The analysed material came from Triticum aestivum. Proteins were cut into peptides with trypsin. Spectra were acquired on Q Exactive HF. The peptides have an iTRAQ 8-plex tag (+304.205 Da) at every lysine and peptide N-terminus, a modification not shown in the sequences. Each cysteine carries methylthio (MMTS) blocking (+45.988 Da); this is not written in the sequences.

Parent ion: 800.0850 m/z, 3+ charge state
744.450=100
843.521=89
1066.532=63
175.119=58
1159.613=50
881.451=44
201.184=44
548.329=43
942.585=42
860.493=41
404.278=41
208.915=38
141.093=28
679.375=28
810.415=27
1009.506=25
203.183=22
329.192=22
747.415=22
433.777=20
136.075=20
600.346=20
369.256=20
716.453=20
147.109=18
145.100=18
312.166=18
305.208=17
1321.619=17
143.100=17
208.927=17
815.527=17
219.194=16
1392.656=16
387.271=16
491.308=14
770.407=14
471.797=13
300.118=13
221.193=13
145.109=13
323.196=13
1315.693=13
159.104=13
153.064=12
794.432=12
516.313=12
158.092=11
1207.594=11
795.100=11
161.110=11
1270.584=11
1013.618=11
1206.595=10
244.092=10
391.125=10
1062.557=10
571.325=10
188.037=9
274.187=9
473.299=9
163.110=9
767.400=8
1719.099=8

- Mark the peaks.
  m/z 136.075: immonium Y
m/z 158.092: y1-NH3
m/z 175.119: y1
m/z 244.092: internal-ADG
m/z 274.187: y2
m/z 369.256: y3-H2O
m/z 387.271: y3
m/z 391.125: internal-ADGM[Oxidation]
m/z 404.278: b1
m/z 473.299: b2-H2O
m/z 491.308: b2
m/z 516.313: y4
m/z 548.329: b3
m/z 679.375: y5
m/z 716.453: a5
m/z 744.450: b5
m/z 810.415: y6
m/z 815.527: a6
m/z 843.521: b6
m/z 881.451: y7
m/z 942.585: b7
m/z 1009.506: y9
m/z 1013.618: b8
m/z 1066.532: y10
m/z 1206.595: y12-CH4SO
m/z 1207.594: y12-CH4SO 13C
m/z 1270.584: y12
m/z 1321.619: y13-CH4SO
m/z 1392.656: y14-CH4SO

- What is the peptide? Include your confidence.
  1. VSGPVVVADGM[Oxidation]GGAAMYELVR [0.99]